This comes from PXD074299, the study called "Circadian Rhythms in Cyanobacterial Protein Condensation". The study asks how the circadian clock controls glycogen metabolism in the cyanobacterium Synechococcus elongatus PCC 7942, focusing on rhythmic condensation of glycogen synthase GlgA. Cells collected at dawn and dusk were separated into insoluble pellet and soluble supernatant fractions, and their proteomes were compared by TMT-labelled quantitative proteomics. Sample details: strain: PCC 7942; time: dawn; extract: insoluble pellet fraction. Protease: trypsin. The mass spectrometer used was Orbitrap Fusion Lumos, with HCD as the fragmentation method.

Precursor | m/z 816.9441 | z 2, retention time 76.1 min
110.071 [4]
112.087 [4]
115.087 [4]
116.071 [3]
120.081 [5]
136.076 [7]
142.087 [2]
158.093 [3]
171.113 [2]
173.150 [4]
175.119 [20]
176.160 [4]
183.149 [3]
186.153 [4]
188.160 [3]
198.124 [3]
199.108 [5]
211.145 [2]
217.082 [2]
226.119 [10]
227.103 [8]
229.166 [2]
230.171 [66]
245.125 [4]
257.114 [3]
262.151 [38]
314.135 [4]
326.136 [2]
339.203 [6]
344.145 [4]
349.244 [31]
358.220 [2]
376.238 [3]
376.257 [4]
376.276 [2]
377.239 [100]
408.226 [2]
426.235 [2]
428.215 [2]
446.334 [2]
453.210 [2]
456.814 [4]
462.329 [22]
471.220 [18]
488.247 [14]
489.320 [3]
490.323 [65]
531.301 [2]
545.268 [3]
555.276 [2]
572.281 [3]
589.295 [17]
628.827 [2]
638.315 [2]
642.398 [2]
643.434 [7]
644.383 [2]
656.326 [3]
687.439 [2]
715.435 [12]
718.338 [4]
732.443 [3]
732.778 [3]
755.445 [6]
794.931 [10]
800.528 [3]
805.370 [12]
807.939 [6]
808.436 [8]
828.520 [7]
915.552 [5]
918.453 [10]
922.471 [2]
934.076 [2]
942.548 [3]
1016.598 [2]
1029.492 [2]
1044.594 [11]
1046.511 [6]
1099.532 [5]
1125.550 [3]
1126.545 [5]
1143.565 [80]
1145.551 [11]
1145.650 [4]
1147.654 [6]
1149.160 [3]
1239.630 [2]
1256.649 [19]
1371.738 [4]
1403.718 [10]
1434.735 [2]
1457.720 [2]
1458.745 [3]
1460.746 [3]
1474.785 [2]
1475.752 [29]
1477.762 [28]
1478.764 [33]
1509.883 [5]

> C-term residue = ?
Arginine (R).

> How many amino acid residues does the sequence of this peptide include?
12 residues in total.

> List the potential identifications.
{"(+229.16)-FLPQLSETPESR": "99%"}

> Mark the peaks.
112.087: imm R-NH3
120.081: imm F
158.093: y1-NH3
171.113: int TP-CO
175.119: y1
183.149: int LP-CO
198.124: int PQ-CO
199.108: int TP
211.145: int LP
217.082: int SE
226.119: int PQ
227.103: int PE
230.171: tag ion
245.125: y2-NH3
262.151: y2
314.135: int PES
339.203: int LPQ
349.244: a1
377.239: b1
426.235: int PQLS
462.329: a2
471.220: y4-NH3
488.247: y4
490.323: b2
555.276: int PQLSE
572.281: y10(2+)
589.295: y5
628.827: y11(2+)
656.326: int PQLSET
687.439: a4
715.435: b4
718.338: y6
800.528: a5
805.370: y7
807.939: p-H2O(2+)
808.436: p-NH3(2+)
828.520: b5
915.552: b6
918.453: y8
1016.598: a7
1029.492: y9-NH3
1044.594: b7
1046.511: y9
1125.550: y10-H2O
1126.545: y10-NH3
1143.565: y10
1145.650: b8
1239.630: y11-NH3
1256.649: y11
1371.738: b10

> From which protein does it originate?
Triosephosphate isomerase (tpiA, Q31NS8), residues 47 to 58 (not unique: other genes encoding it, 1).